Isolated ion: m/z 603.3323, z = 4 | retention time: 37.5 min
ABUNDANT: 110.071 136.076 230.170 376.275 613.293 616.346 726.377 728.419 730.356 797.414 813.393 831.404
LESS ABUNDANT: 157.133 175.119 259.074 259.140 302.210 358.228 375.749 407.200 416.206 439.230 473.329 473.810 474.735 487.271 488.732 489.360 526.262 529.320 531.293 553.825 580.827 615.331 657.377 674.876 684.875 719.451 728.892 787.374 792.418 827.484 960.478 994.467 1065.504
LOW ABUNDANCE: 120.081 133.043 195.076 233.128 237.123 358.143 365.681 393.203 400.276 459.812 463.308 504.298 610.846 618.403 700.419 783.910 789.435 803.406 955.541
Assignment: [+229.1629]-GIEQAVQSHAVAEEEARK[+229.1629] [0.99]
Formula: C97[13C]8H174N28[15N]2O34 | Calculated monoisotopic mass: 2409.3018 Da | Error: -0.7 ppm | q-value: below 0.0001 | Organism: Mus musculus | Neutral mass: 2409.300 Da
Ion assignments: 376.275 y(1), 302.210 y(3) 2+, 531.293 y(7) 2+, 580.827 y(8) 2+, 616.346 y(9) 2+, 684.875 y(10) 2+, 792.418 y(12) 2+, 400.276 b(2), 529.320 b(3), 657.377 b(4), 728.419 b(5), 827.484 b(6), 955.541 b(7), 783.910 y(12)-NH3 2+, 700.419 a(5), 110.071 immonium H, 230.170 intact tag

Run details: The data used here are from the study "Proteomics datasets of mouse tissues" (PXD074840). Organism(s): Mus musculus. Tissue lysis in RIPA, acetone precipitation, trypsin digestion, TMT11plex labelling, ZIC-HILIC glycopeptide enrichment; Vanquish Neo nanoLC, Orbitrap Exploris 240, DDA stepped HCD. The peptides come from proteins digested with trypsin. Spectra were recorded on Orbitrap Exploris 240 using HCD fragmentation.